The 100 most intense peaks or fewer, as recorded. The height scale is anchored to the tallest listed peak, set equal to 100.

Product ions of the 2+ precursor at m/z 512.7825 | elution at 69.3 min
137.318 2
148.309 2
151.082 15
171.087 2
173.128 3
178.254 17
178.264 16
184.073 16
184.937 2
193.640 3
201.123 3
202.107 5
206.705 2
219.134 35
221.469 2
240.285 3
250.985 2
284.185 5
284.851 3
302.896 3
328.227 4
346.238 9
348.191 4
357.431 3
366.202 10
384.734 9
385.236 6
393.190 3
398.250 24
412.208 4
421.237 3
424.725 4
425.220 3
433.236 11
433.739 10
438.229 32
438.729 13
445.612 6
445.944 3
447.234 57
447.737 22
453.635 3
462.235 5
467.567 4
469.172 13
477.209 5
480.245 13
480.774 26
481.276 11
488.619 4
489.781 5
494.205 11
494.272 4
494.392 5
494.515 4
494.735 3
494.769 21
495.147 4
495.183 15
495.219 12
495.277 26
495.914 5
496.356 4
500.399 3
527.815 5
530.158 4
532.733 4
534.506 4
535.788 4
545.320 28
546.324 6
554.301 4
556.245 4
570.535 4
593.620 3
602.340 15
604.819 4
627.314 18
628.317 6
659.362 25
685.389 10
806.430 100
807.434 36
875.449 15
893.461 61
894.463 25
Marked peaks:
* 219.134 = y2
* 366.202 = y3
* 480.245 = y5
* 627.314 = y6
* 398.250 = b3
* 545.320 = b4
* 602.340 = b5
* 659.362 = b6
* 806.430 = b7
* 893.461 = b8
* 447.234 = b8²⁺
* 201.123 = y2-H2O
* 348.191 = y3-H2O
* 462.235 = y5-H2O
* 875.449 = b8-H2O
* 438.229 = b8-H2O²⁺
* 438.729 = b8-H2O²⁺ 13C
* 447.737 = b8²⁺ 13C
* 546.324 = b4 13C
* 628.317 = y6 13C
* 807.434 = b7 13C
* 894.463 = b8 13C
Rank 1: RQLFGGFSI (confidence 99%)
Modified residues: none
Formula: C48H73N13O12
Theoretical neutral mass: 1023.5502 Da
Error: +0.3 ppm
Intensity explained: 57%
Bonds covered: 6 of 8
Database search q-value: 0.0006

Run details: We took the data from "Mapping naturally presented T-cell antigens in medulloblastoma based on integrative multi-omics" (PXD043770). The sample was obtained from Homo sapiens. Sample conditions: material: brain tumor tissue; clinical group: medulloblastoma; extract: HLA class I immunoprecipitation (W6/32). No protease digestion was performed before the peptides were measured. Acquisition details: instrument Orbitrap Fusion Lumos, fragmentation CID.